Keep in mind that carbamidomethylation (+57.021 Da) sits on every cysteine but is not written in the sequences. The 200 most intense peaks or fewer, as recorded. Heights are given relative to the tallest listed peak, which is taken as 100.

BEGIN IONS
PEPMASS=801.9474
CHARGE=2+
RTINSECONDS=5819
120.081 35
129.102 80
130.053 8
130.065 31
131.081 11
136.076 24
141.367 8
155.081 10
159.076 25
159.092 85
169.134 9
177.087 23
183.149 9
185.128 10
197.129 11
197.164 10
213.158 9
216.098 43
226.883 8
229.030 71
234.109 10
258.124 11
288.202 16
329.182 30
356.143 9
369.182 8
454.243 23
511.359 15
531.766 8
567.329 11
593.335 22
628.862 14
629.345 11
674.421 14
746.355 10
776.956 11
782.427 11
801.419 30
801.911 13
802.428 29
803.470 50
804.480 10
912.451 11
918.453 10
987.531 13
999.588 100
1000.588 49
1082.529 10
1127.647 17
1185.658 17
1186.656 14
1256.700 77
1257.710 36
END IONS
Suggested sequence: KVVLAYEPVWAIGTG
Probability: 99%
Mods: none
Theoretical neutral mass: 1601.8817 Da
Error: -0.9 ppm
Matched intensity: 56%
Backbone bonds with an ion: 7 of 14
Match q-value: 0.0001
Taxon: Homo sapiens
Order not fixed by the main ion series: K1-A5, E7-V9, T14-G15
Ions assigned:
y2 177.087
y3 234.109
b5 511.359
b6 674.421
b9 999.588
b10 1185.658
b10++ 593.335
b11 1256.700
b11++ 628.862
y2-H2O 159.076
y3-H2O 216.098
y4-H2O 329.182
y8-H2O 782.427
int PV-CO 169.134
int LA 185.128
int PV 197.129
int VL 213.158
int WA 258.124
int PVWA 454.243
int PVWAI 567.329
immonium Y 136.076
immonium W 159.092
b9 13C 1000.588
b10 13C 1186.656
b11 13C 1257.710

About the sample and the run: Sample origin: Homo sapiens. The sample: material: frontal cortex; clinical group: Alzheimer's disease. Enzyme used for proteolysis: Lys-N. Instrument = Orbitrap Eclipse; fragmentation = HCD.